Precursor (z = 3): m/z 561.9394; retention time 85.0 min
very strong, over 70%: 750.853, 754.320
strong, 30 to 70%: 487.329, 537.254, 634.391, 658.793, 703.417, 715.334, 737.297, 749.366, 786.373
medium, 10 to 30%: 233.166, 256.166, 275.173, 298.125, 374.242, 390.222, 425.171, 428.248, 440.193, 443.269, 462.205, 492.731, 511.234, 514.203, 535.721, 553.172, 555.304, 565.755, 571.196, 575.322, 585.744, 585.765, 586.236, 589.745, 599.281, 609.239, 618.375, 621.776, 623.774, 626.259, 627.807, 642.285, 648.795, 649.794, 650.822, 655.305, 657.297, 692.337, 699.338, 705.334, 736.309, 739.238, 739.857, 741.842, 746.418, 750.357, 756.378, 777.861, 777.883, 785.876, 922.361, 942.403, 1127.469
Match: LAALADQWQFLVQK with an iron(III) ion in place of three protons (+52.911 Da) (unlocalised)
Confidence in the match: highly likely, 90%
Protein: Spectrin alpha chain, non-erythrocytic 1 (SPTAN1, Q13813) | Residues: 1633-1646 | Species: Homo sapiens | Observed mass: 1682.796 Da
Peak annotations: 256.17: b3, 275.17: y2, 374.24: y3, 487.33: y4, 634.39: y5, 741.84: y12-NH3++, 750.36: y12++, 785.88: y13++, 922.36: b8

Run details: Sampled organism(s): Homo sapiens. Experimental condition: material: cerebral cortex; clinical group: chronic traumatic encephalopathy; extract: sarkosyl-insoluble fraction. Peptides were produced with trypsin as the protease. The mass spectrometer used for acquisition was timsTOF Pro.